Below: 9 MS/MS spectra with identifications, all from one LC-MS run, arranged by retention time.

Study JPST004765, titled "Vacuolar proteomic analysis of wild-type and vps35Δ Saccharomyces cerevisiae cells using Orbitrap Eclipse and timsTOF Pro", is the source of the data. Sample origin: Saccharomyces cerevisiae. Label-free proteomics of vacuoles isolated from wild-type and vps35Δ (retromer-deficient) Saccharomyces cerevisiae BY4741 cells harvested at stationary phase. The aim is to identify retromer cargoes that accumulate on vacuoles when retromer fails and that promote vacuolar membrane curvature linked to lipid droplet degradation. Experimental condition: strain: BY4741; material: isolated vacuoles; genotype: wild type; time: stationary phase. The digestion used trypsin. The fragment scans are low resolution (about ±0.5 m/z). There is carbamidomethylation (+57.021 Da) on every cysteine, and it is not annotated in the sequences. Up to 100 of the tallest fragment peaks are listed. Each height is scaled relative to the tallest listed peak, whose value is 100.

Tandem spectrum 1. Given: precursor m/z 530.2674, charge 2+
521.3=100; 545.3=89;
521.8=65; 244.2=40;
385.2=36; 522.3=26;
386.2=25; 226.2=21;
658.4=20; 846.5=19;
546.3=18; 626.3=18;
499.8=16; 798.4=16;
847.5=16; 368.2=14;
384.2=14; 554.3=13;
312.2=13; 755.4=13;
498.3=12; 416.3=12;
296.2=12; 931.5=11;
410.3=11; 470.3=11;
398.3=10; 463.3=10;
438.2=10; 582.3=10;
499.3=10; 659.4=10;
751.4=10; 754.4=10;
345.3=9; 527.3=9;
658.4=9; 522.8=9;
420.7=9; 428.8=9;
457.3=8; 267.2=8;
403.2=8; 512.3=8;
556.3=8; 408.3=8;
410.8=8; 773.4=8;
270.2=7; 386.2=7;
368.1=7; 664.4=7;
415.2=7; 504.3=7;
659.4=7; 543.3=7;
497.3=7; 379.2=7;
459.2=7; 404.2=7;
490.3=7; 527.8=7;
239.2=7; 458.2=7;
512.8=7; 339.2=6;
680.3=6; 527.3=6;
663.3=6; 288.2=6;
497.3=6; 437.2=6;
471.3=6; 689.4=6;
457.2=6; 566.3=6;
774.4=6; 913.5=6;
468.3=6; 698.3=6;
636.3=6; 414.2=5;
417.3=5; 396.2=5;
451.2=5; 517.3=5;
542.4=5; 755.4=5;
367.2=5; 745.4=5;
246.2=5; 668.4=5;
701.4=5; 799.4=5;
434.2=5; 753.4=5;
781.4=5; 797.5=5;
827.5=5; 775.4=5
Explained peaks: 244.2 -> y2 | 345.3 -> y3 | 416.3 -> y4 | 545.3 -> y5 | 658.4 -> y6 | 773.4 -> y7 | 931.5 -> y9 | 226.2 -> y2-H2O | 398.3 -> y4-H2O | 527.3 -> y5-H2O | 755.4 -> y7-H2O | 270.2 -> b3-NH3 | 384.2 -> b4-H2O | 385.2 -> b4-NH3 | 497.3 -> b5-H2O | 498.3 -> b5-NH3 | 626.3 -> b6-H2O | 698.3 -> b7-NH3 | 798.4 -> b8-H2O | 521.3 -> precursor-H2O++ | 386.2 -> b4-NH3 iso1 | 546.3 -> y5 iso1 | 659.4 -> y6 iso1
ID: QGTDIEATPK
Assignment confidence: high
PTMs: none
Order taken from the database: G2-T3, P9-K10

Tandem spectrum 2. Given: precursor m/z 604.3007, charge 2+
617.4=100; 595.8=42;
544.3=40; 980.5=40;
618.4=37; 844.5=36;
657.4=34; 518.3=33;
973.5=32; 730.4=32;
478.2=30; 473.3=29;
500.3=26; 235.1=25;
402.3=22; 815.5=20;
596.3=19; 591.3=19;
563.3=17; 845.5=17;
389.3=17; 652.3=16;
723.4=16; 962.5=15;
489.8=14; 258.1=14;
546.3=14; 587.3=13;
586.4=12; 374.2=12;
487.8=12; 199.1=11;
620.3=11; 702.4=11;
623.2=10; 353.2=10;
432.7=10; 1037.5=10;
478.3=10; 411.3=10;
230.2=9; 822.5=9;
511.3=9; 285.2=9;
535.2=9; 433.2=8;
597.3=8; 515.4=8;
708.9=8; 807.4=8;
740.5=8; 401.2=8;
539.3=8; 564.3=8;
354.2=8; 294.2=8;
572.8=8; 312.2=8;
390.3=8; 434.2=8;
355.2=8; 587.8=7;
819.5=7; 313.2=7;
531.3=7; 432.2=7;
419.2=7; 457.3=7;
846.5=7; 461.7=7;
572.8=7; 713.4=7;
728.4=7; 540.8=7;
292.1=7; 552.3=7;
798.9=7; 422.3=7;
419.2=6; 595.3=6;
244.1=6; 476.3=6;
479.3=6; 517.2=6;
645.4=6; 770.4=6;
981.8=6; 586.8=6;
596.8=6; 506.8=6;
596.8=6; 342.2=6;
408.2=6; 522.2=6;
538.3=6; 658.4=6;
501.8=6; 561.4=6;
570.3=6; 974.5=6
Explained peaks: 389.3 -> y3 | 518.3 -> y4 | 617.4 -> y5 | 730.4 -> y6 | 844.5 -> y7 | 973.5 -> y8 | 235.1 -> b2 | 478.2 -> b4 | 591.3 -> b5 | 819.5 -> b7 | 244.1 -> y2-NH3 | 500.3 -> y4-H2O | 713.4 -> y6-NH3 | 563.3 -> a5 | 618.4 -> y5 iso1 | 845.5 -> y7 iso1 | 974.5 -> y8 iso1
ID: SFENIVEQNK
Assignment confidence: high
PTMs: none
Order taken from the database: S1-F2, Q8-K10

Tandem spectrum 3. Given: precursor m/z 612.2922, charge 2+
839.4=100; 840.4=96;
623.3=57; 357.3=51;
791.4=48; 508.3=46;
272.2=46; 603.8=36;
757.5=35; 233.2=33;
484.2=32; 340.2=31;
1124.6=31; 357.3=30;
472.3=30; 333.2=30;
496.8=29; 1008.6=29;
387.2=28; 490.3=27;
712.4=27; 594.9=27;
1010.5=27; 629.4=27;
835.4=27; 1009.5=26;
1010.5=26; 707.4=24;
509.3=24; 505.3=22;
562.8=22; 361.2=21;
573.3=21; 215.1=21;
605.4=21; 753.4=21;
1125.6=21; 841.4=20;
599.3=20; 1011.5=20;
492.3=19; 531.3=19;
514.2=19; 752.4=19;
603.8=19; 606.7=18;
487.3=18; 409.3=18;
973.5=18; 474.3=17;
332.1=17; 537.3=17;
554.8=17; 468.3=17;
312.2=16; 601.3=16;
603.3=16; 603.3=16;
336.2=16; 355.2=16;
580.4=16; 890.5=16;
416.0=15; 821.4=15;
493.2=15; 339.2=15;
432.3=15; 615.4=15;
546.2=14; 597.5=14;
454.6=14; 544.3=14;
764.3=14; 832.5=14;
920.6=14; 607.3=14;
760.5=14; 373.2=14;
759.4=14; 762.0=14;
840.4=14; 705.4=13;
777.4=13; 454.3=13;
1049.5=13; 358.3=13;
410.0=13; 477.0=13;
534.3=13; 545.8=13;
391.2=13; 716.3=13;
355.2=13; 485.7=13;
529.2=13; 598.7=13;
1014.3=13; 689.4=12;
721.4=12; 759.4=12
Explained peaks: 233.2 -> y2 | 361.2 -> y3 | 508.3 -> y4 | 623.3 -> y5 | 312.2 -> y5++ | 752.4 -> y6 | 839.4 -> y7 | 477.0 -> y8++ | 1009.5 -> y9 | 505.3 -> y9++ | 1124.6 -> y10 | 562.8 -> y10++ | 215.1 -> b2 | 272.2 -> b3 | 472.3 -> b5 | 601.3 -> b6 | 716.3 -> b7 | 490.3 -> y4-H2O | 605.4 -> y5-H2O | 821.4 -> y7-H2O | 454.3 -> b5-H2O | 973.5 -> b9-H2O | 357.3 -> a4 | 603.3 -> precursor-H2O++ | 840.4 -> y7 iso1 | 1125.6 -> y10 iso1
ID: VDGLSEDFKVD
Assignment confidence: high
PTMs: none
Order taken from the database: V10-D11

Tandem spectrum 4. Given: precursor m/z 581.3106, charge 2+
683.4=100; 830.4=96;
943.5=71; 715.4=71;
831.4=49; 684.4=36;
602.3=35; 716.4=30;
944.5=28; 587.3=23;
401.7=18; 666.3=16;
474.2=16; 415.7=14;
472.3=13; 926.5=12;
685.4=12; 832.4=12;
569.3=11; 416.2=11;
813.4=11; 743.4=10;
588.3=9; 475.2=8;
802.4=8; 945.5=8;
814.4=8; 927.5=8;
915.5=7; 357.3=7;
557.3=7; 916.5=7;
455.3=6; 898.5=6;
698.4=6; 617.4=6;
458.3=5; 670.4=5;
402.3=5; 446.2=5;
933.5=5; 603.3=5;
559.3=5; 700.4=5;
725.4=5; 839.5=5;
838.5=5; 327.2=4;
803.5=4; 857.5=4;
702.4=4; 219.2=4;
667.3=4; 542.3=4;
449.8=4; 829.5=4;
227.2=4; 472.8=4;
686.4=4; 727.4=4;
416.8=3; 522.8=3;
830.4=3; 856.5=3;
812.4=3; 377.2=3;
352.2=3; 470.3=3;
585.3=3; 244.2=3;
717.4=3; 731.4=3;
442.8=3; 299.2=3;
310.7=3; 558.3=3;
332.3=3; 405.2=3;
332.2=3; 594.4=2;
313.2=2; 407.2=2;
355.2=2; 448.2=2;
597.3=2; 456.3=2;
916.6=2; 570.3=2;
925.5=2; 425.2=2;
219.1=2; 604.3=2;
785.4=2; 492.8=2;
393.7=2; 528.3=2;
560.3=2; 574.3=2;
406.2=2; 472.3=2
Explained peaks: 219.2 -> y2 | 332.3 -> y3 | 933.5 -> y8 | 357.3 -> b3 | 569.3 -> b5 | 683.4 -> b6 | 830.4 -> b7 | 415.7 -> b7++ | 943.5 -> b8 | 472.3 -> b8++ | 666.3 -> b6-NH3 | 812.4 -> b7-H2O | 813.4 -> b7-NH3 | 925.5 -> b8-H2O | 926.5 -> b8-NH3 | 802.4 -> a7 | 570.3 -> b5 iso1 | 667.3 -> b6-NH3 iso1 | 684.4 -> b6 iso1 | 831.4 -> b7 iso1 | 927.5 -> b8-NH3 iso1 | 944.5 -> b8 iso1
ID: DIKPDNFLIS
Assignment confidence: high
PTMs: none
Order taken from the database: D1-I2, P4-D5, I9-S10

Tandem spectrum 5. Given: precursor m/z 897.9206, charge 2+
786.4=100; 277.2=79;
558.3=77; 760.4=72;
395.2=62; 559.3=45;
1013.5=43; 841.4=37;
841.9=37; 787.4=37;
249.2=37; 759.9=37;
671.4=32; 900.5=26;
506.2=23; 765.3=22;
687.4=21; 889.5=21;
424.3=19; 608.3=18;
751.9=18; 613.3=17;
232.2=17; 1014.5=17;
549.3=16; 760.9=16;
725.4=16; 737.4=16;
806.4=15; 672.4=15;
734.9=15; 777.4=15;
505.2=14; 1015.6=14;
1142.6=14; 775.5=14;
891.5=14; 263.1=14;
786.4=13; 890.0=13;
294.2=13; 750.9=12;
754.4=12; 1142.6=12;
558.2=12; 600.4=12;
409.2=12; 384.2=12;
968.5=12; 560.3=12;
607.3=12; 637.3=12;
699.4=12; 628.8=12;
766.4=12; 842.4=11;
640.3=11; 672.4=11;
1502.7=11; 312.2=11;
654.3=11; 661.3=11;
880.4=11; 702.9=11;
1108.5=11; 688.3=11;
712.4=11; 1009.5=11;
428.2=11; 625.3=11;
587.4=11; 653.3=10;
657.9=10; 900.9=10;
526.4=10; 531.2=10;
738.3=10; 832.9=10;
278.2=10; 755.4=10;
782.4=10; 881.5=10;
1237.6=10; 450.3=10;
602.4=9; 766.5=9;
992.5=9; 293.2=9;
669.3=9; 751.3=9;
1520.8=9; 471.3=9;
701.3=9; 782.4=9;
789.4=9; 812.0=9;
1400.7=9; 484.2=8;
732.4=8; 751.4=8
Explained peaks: 232.2 -> y2 | 395.2 -> y3 | 558.3 -> y4 | 671.4 -> y5 | 786.4 -> y6 | 450.3 -> y7++ | 1013.5 -> y8 | 1142.6 -> y9 | 628.8 -> y10++ | 759.9 -> y12++ | 841.4 -> y13++ | 277.2 -> b2 | 424.3 -> b3 | 653.3 -> b5 | 782.4 -> b6 | 1009.5 -> b8 | 1237.6 -> b10 | 1400.7 -> b11 | 654.3 -> y5-NH3 | 765.3 -> b6-NH3 | 992.5 -> b8-NH3 | 249.2 -> a2 | 625.3 -> a5 | 754.4 -> a6 | 672.4 -> y5 iso1 | 766.4 -> b6-NH3 iso1 | 787.4 -> y6 iso1 | 1014.5 -> y8 iso1
ID: IYFDNENLDLYYGR
Assignment confidence: high
PTMs: none
Order taken from the database: G13-R14

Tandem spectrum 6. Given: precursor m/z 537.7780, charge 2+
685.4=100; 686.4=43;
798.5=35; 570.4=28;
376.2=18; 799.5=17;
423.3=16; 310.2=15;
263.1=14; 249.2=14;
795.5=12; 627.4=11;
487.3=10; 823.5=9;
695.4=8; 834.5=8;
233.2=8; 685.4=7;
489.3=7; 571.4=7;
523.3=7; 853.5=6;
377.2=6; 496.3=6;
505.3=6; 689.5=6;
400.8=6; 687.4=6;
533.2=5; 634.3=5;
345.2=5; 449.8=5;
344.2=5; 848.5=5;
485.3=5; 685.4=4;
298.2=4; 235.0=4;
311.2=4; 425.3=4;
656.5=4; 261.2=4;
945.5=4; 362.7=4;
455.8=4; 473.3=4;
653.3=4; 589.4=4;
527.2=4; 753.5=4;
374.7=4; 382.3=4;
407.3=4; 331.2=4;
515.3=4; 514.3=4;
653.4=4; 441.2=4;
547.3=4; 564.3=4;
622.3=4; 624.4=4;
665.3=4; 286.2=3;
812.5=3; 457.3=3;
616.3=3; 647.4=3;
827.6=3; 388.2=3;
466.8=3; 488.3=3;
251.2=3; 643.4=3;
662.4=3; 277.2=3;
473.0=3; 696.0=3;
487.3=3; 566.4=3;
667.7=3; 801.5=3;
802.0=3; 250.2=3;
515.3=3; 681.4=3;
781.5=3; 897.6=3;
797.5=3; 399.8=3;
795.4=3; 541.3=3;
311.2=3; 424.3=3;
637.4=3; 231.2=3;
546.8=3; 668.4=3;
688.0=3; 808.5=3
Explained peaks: 310.2 -> y2 | 423.3 -> y3 | 570.4 -> y4 | 685.4 -> y5 | 798.5 -> y6 | 945.5 -> y7 | 277.2 -> b2 | 505.3 -> b4 | 668.4 -> y5-NH3 | 781.5 -> y6-NH3 | 487.3 -> b4-H2O | 634.3 -> b5-H2O | 249.2 -> a2 | 424.3 -> y3 iso1 | 571.4 -> y4 iso1 | 799.5 -> y6 iso1
ID: EFIDFIYK
Assignment confidence: high
PTMs: none
Order taken from the database: Y7-K8

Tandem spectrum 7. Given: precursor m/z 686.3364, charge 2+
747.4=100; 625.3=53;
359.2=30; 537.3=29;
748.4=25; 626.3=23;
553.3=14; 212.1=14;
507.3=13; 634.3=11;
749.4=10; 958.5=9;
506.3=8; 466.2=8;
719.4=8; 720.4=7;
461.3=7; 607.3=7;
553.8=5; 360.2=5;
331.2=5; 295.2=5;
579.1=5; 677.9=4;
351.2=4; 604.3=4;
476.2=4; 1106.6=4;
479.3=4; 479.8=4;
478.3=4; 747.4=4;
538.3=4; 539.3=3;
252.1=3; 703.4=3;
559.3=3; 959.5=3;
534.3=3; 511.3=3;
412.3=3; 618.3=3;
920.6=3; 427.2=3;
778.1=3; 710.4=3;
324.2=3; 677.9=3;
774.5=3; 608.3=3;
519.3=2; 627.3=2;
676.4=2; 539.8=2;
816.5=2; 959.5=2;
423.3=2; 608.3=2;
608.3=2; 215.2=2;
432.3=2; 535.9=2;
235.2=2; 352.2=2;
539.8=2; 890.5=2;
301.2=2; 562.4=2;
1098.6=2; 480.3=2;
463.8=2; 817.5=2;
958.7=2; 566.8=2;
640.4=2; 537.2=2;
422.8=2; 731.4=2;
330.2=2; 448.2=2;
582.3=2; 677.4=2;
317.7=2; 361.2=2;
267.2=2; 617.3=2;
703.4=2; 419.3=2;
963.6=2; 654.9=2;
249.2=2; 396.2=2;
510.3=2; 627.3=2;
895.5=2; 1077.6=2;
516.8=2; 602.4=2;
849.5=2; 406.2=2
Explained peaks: 625.3 -> y5 | 252.1 -> b2 | 351.2 -> b3 | 466.2 -> b4 | 537.3 -> b5 | 634.3 -> b6 | 747.4 -> b7 | 958.5 -> b9 | 553.3 -> b10++ | 511.3 -> y4-NH3 | 607.3 -> y5-H2O | 235.2 -> b2-NH3 | 519.3 -> b5-H2O | 719.4 -> a7 | 538.3 -> b5 iso1 | 626.3 -> y5 iso1 | 748.4 -> b7 iso1
ID: HNVDAPIPNFFT
Assignment confidence: high
PTMs: none
Order taken from the database: H1-N2, P8-N9, F11-T12

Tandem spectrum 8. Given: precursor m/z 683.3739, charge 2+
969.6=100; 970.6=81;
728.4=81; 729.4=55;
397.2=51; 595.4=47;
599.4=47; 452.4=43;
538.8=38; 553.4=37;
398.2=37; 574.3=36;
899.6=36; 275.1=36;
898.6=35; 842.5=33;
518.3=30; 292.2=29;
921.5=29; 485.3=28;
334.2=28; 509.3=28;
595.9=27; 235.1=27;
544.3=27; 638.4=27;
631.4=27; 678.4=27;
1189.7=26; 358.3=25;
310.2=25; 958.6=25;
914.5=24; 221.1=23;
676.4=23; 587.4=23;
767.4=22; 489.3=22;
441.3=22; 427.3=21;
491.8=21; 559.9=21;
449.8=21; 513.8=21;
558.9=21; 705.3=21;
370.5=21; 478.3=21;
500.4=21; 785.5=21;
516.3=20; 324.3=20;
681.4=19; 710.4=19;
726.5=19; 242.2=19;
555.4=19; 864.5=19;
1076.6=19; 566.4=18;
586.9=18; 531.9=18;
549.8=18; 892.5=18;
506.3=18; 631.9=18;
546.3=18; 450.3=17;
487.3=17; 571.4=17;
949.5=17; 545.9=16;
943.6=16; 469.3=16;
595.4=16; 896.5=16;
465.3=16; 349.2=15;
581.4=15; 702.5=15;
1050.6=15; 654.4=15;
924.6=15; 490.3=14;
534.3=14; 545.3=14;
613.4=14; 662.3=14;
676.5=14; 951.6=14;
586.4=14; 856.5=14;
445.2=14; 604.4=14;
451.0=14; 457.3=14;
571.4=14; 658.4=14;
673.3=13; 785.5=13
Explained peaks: 397.2 -> y4 | 638.4 -> y7 | 767.4 -> y8 | 914.5 -> y9 | 242.2 -> b2 | 452.4 -> b4 | 599.4 -> b5 | 728.4 -> b6 | 785.5 -> b7 | 898.6 -> b8 | 969.6 -> b9 | 1189.7 -> b11 | 595.4 -> b11++ | 896.5 -> y9-H2O | 710.4 -> b6-H2O | 951.6 -> b9-H2O | 571.4 -> a5 | 581.4 -> y6 or b5-H2O
ID: KLPLFEGLAYGAS
Assignment confidence: high
PTMs: none
Order taken from the database: K1-L2, P3-L4, Y10-G11, A12-S13

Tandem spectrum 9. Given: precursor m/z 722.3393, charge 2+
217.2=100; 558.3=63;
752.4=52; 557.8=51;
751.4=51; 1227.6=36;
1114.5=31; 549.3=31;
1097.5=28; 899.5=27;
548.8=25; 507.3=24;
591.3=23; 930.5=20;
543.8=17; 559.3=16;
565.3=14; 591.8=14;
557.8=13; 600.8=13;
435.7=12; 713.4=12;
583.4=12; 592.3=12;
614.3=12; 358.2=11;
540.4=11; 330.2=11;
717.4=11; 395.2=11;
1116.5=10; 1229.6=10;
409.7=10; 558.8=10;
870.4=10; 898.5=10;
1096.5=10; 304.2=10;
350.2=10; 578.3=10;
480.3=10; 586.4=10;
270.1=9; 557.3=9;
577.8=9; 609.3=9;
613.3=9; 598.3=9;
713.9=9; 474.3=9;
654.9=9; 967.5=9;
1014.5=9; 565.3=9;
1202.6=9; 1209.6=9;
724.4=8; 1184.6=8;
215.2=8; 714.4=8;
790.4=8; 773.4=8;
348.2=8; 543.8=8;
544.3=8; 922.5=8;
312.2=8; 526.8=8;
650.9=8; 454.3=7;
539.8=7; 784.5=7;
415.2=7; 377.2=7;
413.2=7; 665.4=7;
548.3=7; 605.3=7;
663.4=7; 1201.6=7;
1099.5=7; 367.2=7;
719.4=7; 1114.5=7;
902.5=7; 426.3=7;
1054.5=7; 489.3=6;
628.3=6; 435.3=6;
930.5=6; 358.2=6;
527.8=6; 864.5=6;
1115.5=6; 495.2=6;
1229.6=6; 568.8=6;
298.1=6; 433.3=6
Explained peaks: 217.2 -> y2 | 330.2 -> y3 | 298.1 -> b2 | 395.2 -> b3 | 565.3 -> b5 | 751.4 -> b6 | 898.5 -> b7 | 1114.5 -> b9 | 557.8 -> b9++ | 1227.6 -> b10 | 312.2 -> y3-H2O | 413.2 -> y4-H2O | 377.2 -> b3-H2O | 1096.5 -> b9-H2O | 1209.6 -> b10-H2O | 270.1 -> a2 | 367.2 -> a3 | 480.3 -> a4 | 870.4 -> a7 | 713.4 -> precursor-H2O++ | 1115.5 -> b9 iso1
ID: CHPLGWFDTLPT
Assignment confidence: high
PTMs: only the fixed ones
Order taken from the database: C1-H2, L4-G5, D8-T9, P11-T12